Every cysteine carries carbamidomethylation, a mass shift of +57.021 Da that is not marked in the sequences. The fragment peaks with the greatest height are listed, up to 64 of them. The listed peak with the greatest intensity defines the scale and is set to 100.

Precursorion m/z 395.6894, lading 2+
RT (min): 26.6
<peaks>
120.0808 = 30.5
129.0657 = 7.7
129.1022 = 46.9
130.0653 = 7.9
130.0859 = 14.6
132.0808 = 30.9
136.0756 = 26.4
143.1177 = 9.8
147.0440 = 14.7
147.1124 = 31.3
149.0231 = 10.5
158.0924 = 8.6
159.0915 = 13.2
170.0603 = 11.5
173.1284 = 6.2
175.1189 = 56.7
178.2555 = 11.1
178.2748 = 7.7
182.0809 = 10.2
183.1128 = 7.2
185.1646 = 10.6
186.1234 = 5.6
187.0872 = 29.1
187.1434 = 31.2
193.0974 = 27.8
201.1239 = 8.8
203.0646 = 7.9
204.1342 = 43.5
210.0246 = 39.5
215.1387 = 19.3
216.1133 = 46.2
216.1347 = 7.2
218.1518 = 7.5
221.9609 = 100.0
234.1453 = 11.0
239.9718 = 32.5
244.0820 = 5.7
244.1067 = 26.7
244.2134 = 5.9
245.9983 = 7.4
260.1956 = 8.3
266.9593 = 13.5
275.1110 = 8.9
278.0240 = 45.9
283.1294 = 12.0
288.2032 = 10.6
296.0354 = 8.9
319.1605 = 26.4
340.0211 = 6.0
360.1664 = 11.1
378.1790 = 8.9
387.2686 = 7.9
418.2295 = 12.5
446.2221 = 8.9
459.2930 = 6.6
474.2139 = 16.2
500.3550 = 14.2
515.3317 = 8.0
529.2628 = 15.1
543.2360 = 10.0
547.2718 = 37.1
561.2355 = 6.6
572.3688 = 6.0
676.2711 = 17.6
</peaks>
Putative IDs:
- GWEVDGK [98%]
Modifications: none | Formula: C35H51N9O12 | Precursor mass error: -1.9 ppm | Share of listed intensity explained: 27% | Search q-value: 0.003 | Source protein: Starch-binding domain-containing protein 1 (Stbd1, Q8C7E7) | Species: Mus musculus | Precursor neutral mass: 789.364 Da | Stretches of unproven order: G1-W2
Assignments: [(129.1022, "y1-H2O"), (130.0859, "y1-NH3"), (147.1124, "y1"), (159.0915, "Imm-W"), (186.1234, "y2-H2O"), (204.1342, "y2"), (216.1133, "a2"), (244.1067, "b2"), (319.1605, "y3"), (418.2295, "y4"), (529.2628, "y5-H2O"), (547.2718, "y5")]

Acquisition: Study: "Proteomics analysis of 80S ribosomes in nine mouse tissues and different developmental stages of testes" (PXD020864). The sample originates from Mus musculus. Sample details: material: liver; time: adult; extract: 80S ribosome (monosome) proteins. Peptides were generated by digestion with trypsin. Instrument: Orbitrap Fusion Lumos; fragmentation: HCD.